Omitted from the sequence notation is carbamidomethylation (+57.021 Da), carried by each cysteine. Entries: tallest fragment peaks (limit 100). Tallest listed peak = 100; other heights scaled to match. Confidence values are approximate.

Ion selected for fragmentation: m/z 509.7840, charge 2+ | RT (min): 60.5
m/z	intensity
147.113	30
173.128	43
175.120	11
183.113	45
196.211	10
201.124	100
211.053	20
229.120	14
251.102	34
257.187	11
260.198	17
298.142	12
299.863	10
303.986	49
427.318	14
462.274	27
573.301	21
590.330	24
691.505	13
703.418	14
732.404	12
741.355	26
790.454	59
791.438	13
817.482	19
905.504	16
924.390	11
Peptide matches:
1. EVSLQMAIK | almost certain
Modifications: none
Elemental formula: C44H79N11O14S
Monoisotopic mass: 1017.5529 Da
Explained intensity: 51%
Bonds covered: 6 of 8
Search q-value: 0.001
Organism: Danio rerio
Neutral mass: 1017.553 Da
Marked peaks: 147.11 = y1 | 260.20 = y2 | 462.27 = y4 | 590.33 = y5 | 703.42 = y6 | 790.45 = y7 | 229.12 = b2 | 573.30 = y5-NH3 | 298.14 = b3-H2O | 741.36 = b7-H2O | 201.12 = a2

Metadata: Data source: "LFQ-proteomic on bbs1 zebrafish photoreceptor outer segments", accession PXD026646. Origin (species): Danio rerio. The proteins had been digested by trypsin. Note that the data were acquired on Q Exactive HF with HCD fragmentation.